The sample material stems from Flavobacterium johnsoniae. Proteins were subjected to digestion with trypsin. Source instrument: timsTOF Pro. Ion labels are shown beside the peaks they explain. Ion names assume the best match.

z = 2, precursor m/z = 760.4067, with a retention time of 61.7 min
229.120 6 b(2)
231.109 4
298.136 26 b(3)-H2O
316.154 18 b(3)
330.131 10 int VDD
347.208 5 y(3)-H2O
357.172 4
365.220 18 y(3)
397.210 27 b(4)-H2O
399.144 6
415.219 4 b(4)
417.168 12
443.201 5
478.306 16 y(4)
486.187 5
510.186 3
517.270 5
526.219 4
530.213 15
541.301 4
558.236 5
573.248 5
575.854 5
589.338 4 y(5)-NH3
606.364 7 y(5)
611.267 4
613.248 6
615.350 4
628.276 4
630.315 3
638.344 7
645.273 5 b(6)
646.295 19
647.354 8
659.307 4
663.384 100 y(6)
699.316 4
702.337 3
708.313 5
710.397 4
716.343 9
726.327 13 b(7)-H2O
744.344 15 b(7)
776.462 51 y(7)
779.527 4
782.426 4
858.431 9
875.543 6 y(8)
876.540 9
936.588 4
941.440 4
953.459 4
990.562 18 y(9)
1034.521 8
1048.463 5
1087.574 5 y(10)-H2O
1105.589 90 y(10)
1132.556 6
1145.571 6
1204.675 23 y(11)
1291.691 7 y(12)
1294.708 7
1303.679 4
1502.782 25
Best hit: DLSVDDVIGQLFAK (0.99)
Mods: none
Matched intensity: 64%
Cleavages seen: 10 of 13
Protein: Transporter, hydrophobe/amphiphile efflux-1 (HAE1) family (Fjoh_4131, A5FCD3)
Protein positions: 637-650
Taxon: Flavobacterium johnsoniae
Precursor neutral mass: 1518.799 Da